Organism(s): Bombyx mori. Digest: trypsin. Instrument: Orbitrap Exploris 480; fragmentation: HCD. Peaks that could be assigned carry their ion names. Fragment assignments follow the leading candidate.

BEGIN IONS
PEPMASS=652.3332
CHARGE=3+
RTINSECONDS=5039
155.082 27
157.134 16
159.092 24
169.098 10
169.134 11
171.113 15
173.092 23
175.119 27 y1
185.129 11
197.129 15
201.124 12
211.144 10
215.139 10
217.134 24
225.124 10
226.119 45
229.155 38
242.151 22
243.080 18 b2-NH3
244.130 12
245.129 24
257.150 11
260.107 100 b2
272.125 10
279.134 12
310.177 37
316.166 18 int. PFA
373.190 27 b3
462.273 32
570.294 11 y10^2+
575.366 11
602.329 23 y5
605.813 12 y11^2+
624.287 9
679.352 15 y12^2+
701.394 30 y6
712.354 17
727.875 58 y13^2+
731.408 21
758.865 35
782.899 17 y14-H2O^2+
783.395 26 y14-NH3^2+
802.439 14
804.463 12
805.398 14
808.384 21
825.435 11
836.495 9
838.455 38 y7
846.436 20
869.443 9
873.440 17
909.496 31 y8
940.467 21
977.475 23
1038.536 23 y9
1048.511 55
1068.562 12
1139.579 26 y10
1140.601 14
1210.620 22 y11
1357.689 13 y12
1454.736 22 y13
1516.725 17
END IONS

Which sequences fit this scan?
MQLQPFATEAHVNEALR
Chance of being right: 99%
Alternative assignments: none close

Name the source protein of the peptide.
DNA replication licensing factor MCM5 (A0A8R2DJY0), residues 621 to 637.

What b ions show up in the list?
b2 and b3.

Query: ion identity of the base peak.
m/z 260.107 corresponds to b2, i.e. the first 2 residues (MQ), charge 1+.

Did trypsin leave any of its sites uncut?
Zero missed sites.